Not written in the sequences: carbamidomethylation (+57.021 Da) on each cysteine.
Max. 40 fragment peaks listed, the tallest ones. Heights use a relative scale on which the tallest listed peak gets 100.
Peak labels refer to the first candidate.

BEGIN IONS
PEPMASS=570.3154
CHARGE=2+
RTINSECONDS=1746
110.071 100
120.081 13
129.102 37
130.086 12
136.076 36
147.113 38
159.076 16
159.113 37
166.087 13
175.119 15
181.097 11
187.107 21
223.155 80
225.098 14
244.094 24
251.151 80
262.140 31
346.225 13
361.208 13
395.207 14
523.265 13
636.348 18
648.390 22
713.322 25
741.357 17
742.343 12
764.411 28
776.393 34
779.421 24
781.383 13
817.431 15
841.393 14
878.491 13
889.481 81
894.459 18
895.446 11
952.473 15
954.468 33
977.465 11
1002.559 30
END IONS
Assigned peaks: 147.113 = y1 | 262.140 = y2 | 361.208 = y3 | 776.393 = y7 | 889.481 = y8 | 1002.559 = y9 | 251.151 = b2 | 779.421 = b7 | 878.491 = b8 | 129.102 = y1-H2O | 130.086 = y1-NH3 | 346.225 = b3-H2O | 223.155 = a2 | 110.071 = imm. H
Matches:
1) HLIGQVMVDK (high)
Chemical formula: C50H86N14O14S | Mass error: -0.5 ppm | Intensity explained: 55% | Bond coverage: 6 of 9 | Protein: tRNA (guanine(37)-N(1))-methyltransferase (Trmt5, Q9D0C4) | Order not fixed by the main ion series: G4-M7

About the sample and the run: The sample under study is from Mus musculus. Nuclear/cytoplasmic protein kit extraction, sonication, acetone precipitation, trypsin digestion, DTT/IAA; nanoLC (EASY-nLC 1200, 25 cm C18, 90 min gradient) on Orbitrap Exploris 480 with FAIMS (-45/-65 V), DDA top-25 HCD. The sample: material: primary myoblasts; genotype: floxed control (Tnf flox); time: 2 days differentiation; extract: cytoplasmic protein fraction. Proteolysis was carried out with trypsin. Setup: Orbitrap Exploris 480, HCD.